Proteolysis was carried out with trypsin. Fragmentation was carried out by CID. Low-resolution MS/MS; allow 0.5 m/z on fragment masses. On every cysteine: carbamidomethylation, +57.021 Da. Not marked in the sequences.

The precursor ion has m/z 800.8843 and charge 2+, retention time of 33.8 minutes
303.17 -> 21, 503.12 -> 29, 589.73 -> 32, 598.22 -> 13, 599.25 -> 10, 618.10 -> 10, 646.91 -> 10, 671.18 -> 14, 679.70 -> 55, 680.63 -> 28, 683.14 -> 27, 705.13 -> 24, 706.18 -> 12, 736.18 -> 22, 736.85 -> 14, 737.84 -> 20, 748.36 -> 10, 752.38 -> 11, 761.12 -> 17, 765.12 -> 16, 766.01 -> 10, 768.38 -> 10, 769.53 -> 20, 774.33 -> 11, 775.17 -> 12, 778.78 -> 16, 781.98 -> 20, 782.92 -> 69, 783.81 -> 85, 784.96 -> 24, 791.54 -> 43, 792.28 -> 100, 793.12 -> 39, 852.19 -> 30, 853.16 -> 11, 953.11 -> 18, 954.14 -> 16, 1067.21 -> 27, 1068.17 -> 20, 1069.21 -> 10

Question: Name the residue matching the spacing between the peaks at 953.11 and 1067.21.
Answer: The residue matching the gap of 114.10 is asparagine (N), residue mass 114.04.

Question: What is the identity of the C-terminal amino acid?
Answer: Arginine, symbol R.

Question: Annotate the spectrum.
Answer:
* 303.17 = y2
* 503.12 = y4
* 618.10 = y5
* 705.13 = y6
* 852.19 = y7
* 953.11 = y8
* 1067.21 = y9
* 598.22 = y10++
* 679.70 = y11++
* 736.18 = y12++
* 791.54 = parent-H2O++
* 706.18 = y6 isotope
* 853.16 = y7 isotope
* 1068.17 = y9 isotope

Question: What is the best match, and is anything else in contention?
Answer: ELYQNTFSDAEKR [0.99]

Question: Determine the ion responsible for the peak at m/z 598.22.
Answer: m/z 598.22 represents y10++, namely the last 10 residues (QNTFSDAEKR), charge 2+.